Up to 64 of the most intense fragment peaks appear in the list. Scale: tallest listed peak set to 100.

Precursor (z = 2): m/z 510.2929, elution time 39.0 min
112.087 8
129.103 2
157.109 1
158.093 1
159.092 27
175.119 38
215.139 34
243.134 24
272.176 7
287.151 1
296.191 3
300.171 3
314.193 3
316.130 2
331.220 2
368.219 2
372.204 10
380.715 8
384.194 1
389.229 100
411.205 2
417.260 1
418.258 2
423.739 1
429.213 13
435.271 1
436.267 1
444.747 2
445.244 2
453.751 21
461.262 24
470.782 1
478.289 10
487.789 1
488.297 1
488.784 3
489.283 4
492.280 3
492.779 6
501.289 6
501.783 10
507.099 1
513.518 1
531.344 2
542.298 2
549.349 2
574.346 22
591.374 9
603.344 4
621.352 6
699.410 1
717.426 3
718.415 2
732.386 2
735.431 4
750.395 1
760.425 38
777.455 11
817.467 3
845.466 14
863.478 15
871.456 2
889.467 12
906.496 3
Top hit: LEWIFRR [0.99]
Chemical formula: C49H74N14O10 | Calculated monoisotopic mass: 1018.5712 Da | Matched intensity: 84% | Cleavages seen: 6 of 6 | Precursor neutral mass: 1018.571 Da | Residues the ladder does not order: none
Assignments: {"y5++": 389.229, "y1": 175.119, "y5-NH3": 760.425, "a2": 215.139, "W immonium": 159.092, "b2": 243.134, "y3-NH3": 461.262, "y4-NH3": 574.346, "y6++": 453.751, "b6": 845.466, "b3": 429.213, "y6-NH3": 889.467, "y5": 777.455, "y3": 478.289, "parent-NH3++": 501.783, "y4": 591.374, "y5-NH3++": 380.715, "R-NH3 immonium": 112.087, "internal WI-CO": 272.176, "parent-H2O++": 501.289, "internal WIFR": 603.344, "y4++": 296.191, "y2-NH3": 314.193, "internal WI": 300.171, "y6": 906.496, "b4": 542.298, "y6-H2O++": 444.747, "y2": 331.220, "b3-H2O": 411.205, "internal EW": 316.130, "y1-H2O": 157.109, "y1-NH3": 158.093, "internal IFR": 417.260}

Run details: The sample: run type: standard. The data were collected using HCD fragmentation. The sample consists of synthetic peptides.